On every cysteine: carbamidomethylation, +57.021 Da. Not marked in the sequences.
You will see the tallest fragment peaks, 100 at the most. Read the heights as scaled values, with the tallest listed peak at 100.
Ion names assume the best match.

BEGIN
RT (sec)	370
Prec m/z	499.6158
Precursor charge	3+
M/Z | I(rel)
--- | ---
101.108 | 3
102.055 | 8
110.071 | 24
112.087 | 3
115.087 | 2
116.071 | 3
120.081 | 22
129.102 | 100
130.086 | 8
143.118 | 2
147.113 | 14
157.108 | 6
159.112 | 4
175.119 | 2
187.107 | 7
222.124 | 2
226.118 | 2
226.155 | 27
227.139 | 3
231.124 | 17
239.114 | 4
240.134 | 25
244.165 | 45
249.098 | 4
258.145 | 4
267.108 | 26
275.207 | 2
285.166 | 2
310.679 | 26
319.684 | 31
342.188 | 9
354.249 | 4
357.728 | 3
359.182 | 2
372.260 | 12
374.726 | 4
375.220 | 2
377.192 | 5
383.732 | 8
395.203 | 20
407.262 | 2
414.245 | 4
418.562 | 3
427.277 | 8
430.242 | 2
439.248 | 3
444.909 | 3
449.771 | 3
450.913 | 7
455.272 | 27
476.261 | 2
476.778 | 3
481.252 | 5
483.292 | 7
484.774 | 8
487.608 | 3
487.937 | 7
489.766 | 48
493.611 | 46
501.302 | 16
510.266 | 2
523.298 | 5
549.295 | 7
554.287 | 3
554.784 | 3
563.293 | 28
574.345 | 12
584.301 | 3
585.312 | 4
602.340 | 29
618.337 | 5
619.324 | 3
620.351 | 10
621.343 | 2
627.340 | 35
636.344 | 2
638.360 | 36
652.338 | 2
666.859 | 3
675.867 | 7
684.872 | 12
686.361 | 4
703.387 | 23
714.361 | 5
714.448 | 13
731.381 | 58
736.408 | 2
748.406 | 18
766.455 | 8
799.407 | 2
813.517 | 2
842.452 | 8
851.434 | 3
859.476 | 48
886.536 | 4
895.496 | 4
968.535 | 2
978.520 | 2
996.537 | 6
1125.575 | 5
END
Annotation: 147.113 -> y1, 244.165 -> y2, 372.260 -> y3, 501.302 -> y4, 638.360 -> y5, 319.684 -> y5^2, 766.455 -> y6, 383.732 -> y6^2, 895.496 -> y7, 285.166 -> b2, 342.188 -> b3, 455.272 -> b4, 602.340 -> b5, 731.381 -> b6, 859.476 -> b7, 430.242 -> b7^2, 996.537 -> b8, 1125.575 -> b9, 563.293 -> b9^2, 627.340 -> b10^2, 675.867 -> b11^2, 129.102 -> y1-18, 130.086 -> y1-17, 226.155 -> y2-18, 227.139 -> y2-17, 354.249 -> y3-18, 483.292 -> y4-18, 620.351 -> y5-18, 310.679 -> y5-18^2, 374.726 -> y6-18^2, 375.220 -> y6-17^2, 439.248 -> y7-18^2, 585.312 -> b5-17, 714.361 -> b6-17, 842.452 -> b7-17, 978.520 -> b8-18, 489.766 -> b8-18^2, 554.287 -> b9-18^2, 554.784 -> b9-17^2, 618.337 -> b10-18^2, 666.859 -> b11-18^2, 427.277 -> a4, 574.345 -> a5, 703.387 -> a6, 968.535 -> a8, 493.611 -> parent-18^3, 239.114 -> internal-HE-28, 240.134 -> internal-EK-18, 249.098 -> internal-HE-18, 258.145 -> internal-EK, 267.108 -> internal-HE, 377.192 -> internal-EKH-18, 395.203 -> internal-EKH, 523.298 -> internal-KHEK, 101.108 -> imm. K, 102.055 -> imm. E, 110.071 -> imm. H, 112.087 -> imm. R-17, 120.081 -> imm. F
Proposed sequence: RQGLFEKHEKPK (99%)
Mods: none | Precursor error: -0.3 ppm | Share of listed intensity explained: 83% | Bonds covered: 10 of 11 | From protein: Echinoderm microtubule-associated protein-like 2 (EML2, O95834) | Protein positions: 242-253 | Organism: Homo sapiens | Neutral mass: 1495.826 Da | Order not fixed by the main ion series: R1-Q2

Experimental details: Species of origin: Homo sapiens. Experimental condition: material: right atrium biopsy; clinical group: mitral valve regurgitation; fraction: 8. The proteins had been digested by trypsin. Run on Q Exactive, fragmented with HCD.